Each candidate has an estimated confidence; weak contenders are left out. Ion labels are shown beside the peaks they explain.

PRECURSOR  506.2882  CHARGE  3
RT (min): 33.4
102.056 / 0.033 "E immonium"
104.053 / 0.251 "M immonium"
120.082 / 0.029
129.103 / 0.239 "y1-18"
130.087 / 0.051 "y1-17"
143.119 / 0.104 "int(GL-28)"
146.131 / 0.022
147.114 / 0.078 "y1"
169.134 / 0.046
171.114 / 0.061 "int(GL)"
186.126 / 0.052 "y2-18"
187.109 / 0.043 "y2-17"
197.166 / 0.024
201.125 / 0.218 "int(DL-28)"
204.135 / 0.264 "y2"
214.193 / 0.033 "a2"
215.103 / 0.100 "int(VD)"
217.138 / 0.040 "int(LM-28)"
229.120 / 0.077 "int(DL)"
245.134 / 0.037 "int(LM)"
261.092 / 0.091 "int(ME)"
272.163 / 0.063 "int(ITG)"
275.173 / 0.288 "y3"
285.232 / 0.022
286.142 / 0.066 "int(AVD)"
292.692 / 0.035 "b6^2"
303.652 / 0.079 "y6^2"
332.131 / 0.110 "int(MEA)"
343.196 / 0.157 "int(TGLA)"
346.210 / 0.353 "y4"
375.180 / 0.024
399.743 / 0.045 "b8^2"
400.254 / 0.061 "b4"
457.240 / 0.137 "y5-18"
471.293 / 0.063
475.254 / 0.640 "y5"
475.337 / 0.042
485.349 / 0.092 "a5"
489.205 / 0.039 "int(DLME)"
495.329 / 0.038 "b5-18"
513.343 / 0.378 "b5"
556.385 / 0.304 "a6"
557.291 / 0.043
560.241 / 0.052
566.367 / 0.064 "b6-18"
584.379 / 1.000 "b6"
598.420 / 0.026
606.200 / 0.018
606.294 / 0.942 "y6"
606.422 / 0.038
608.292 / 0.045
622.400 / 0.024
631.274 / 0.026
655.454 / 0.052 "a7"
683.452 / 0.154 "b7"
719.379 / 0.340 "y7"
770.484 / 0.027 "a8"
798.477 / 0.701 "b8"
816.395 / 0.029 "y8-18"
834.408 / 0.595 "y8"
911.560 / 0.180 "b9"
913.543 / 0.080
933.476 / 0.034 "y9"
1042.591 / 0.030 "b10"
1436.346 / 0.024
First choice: KITGLAVDLMEAAGK, very high, 99%
Modifications: none; Chemical formula: C66H117N17O21S; Theoretical neutral mass: 1515.8331 Da; Explained intensity: 93%; Bond coverage: 11 of 14; Order not shown by the fragments: K1-G4

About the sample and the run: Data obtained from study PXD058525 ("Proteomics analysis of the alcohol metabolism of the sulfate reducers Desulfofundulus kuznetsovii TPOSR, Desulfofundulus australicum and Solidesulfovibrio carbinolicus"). The sample: material: cells; genotype: wild type; treatment: electron donor: methanol; dose: 20 mM; medium: sulfate basal medium with cobalt and vitamin B12; time: mid-exponential phase. The proteins were cleaved with trypsin. Fragmentation: HCD; instrument: Orbitrap Exploris 480.